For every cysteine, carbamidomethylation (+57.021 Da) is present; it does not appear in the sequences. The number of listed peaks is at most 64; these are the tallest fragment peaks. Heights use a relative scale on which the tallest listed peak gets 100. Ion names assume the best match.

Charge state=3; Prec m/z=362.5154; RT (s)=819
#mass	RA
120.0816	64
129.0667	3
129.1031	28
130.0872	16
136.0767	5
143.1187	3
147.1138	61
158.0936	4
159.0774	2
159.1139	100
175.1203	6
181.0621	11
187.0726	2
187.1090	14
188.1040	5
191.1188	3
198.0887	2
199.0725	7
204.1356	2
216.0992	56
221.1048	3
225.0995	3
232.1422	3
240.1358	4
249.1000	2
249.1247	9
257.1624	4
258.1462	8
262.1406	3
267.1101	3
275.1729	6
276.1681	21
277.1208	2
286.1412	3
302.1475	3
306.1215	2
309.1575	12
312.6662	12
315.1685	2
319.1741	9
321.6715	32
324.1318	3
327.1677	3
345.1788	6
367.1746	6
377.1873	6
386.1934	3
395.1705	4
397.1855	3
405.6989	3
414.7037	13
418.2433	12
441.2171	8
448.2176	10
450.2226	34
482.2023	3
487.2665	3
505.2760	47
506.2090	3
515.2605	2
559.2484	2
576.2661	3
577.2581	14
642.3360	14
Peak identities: -
Candidate peptides: no confident match
Neutral mass: 1084.524 Da

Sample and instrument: The digesting enzyme was trypsin. MS2 spectra: HCD, acquired on Orbitrap Exploris 480.